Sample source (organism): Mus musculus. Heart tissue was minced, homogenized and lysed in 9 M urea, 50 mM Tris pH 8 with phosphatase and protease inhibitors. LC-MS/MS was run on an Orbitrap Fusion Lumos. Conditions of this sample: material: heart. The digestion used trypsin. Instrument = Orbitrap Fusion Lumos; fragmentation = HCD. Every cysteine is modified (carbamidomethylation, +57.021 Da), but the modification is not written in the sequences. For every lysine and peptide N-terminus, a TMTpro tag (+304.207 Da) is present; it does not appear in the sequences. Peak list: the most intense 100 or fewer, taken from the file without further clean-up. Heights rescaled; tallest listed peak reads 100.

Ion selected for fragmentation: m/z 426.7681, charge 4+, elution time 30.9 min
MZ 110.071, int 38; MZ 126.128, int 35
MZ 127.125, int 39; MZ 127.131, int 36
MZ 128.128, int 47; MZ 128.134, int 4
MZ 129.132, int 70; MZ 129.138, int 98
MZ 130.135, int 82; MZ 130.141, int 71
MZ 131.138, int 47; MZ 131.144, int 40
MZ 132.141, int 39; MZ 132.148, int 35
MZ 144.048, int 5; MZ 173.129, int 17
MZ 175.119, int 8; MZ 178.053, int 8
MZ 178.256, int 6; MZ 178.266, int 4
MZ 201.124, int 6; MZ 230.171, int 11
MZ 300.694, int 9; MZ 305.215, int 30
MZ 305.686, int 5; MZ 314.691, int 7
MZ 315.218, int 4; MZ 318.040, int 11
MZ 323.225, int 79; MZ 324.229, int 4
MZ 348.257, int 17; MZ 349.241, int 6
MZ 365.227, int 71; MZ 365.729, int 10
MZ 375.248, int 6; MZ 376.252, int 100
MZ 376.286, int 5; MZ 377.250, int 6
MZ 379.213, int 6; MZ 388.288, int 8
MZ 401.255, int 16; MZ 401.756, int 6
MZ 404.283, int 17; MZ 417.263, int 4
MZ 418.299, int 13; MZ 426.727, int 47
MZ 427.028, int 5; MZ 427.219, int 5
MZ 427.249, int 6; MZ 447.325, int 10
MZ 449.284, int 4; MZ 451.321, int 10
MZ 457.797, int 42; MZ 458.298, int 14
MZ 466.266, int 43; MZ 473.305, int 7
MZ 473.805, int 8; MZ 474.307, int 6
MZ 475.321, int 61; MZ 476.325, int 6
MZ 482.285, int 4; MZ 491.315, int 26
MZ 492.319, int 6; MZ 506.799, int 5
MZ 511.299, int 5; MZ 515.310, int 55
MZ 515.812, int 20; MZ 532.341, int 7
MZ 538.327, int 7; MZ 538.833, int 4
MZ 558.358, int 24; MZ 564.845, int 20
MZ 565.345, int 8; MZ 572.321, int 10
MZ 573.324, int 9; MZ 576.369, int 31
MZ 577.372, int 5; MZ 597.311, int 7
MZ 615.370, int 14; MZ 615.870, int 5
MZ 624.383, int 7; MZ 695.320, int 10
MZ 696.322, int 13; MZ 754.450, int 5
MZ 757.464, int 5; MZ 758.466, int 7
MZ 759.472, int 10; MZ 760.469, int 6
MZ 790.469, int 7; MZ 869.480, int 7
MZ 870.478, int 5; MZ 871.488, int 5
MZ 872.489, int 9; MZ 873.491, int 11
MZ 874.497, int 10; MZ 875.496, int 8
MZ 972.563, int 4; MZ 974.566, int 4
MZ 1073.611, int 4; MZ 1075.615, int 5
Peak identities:
y1 +K	451.321
y4^2+ +GHR	401.255
y5^2+ +L	457.797
y6^2+ +D	515.310
y7^2+ +V	564.845
y8^2+ +T	615.370
b1 +A	376.252
b2 +V	475.321
b3 +T	576.369
b5 +VD	790.469
y5-NH3^2+	449.284
y6-NH3^2+	506.799
b3-H2O	558.358
a1	348.257
a2	447.325
internal VT-CO	173.129
internal VT	201.124
imm. H	110.071
intact tag	305.215
reporter ion	126.128
reporter ion	127.125
reporter ion	127.131
reporter ion	128.128
reporter ion	128.134
reporter ion	129.132
reporter ion	129.138
reporter ion	130.135
reporter ion	130.141
reporter ion	131.138
reporter ion	131.144
reporter ion	132.141
reporter ion	132.148
y4^2+ isotope	401.756
y5^2+ isotope	458.298
b2 isotope	476.325
y6^2+ isotope	515.812
y7^2+ isotope	565.345
b3 isotope	577.372
y8^2+ isotope	615.870
Possible identities:
1) AVTVDLGHRK (confidence 99%)
Mods: only the fixed ones
Formula: C63[13C]14H132N18[15N]4O20
Monoisotopic mass: 1703.0339 Da
Intensity explained: 65%
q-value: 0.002
Protein match: Polyribonucleotide nucleotidyltransferase 1, mitochondrial (Pnpt1, Q8K1R3)
Position in protein: 46-55